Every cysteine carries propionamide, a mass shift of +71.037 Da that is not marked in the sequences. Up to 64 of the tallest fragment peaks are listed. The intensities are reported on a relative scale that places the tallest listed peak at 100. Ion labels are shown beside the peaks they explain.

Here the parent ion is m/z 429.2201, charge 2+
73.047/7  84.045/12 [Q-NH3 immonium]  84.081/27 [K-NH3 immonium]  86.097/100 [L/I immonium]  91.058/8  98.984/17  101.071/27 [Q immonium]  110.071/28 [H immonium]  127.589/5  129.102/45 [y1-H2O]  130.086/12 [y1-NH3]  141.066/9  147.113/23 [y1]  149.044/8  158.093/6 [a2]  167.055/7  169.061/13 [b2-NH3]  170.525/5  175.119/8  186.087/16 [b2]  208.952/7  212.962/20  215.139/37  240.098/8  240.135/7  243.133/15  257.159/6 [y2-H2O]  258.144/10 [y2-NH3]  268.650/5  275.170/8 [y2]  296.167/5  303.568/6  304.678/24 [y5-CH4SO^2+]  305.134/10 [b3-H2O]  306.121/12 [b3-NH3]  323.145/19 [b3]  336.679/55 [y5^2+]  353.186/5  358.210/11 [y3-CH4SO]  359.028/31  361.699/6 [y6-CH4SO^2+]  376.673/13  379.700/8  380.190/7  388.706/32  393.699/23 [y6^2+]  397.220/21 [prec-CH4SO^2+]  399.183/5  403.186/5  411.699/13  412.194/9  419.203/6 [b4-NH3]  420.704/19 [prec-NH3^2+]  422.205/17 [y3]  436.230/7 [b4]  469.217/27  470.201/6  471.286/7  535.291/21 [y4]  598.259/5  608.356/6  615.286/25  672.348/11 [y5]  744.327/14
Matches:
1. ANHIM(ox)QK: very strong, 99%
Mods: oxidation on M5
Elemental formula: C35H60N12O11S
Cleavages seen: 6 of 6
Measured neutral mass: 856.426 Da

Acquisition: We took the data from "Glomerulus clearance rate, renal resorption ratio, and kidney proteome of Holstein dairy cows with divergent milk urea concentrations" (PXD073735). Species: Bos taurus. Conditions of this sample: strain: German Holstein; material: kidney cortex and medulla; medium: total mixed ration, 15% crude protein. Proteins were digested with trypsin. Spectra were acquired on Q Exactive HF.